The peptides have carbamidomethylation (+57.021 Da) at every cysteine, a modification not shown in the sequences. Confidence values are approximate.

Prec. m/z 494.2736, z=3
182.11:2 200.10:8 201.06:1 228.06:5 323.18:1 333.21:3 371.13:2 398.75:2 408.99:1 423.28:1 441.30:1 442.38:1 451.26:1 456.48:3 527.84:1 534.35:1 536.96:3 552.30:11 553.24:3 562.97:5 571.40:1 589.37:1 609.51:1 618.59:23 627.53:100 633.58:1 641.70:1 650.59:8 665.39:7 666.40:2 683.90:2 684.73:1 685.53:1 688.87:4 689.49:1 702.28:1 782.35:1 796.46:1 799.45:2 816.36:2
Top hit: NIEKISMLEKIY
Confidence in the match: confident
Modifications: none
Molecular formula: C67H113N15O20S
Monoisotopic mass: 1479.8007 Da
Error: -1.2 ppm
Matched intensity: 80%
From protein: Prothrombin (F2, P00734)
Location: 437-448
Species: Homo sapiens
Peptide ends: one end was not made by the enzyme
Fragment matches: [(552.30, "y4"), (665.39, "y5"), (333.21, "y5(2+)"), (562.97, "y9(2+)"), (627.53, "y10(2+)"), (228.06, "b2"), (816.36, "b7"), (650.59, "b11(2+)"), (618.59, "y10-H2O(2+)"), (200.10, "a2"), (553.24, "y4+i"), (666.40, "y5+i")]

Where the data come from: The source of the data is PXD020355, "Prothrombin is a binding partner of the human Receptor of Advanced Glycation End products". Sample organism: Homo sapiens. Conditions of this sample: material: plasma; extract: pull-down eluate, SDS-PAGE gel band, trypsin and chymotrypsin in-gel digest; fraction: gel spot 14. Digested with chymotrypsin. Recorded with CID fragmentation (instrument: LTQ Orbitrap). Fragment masses are of low resolution, good to about 0.5 m/z.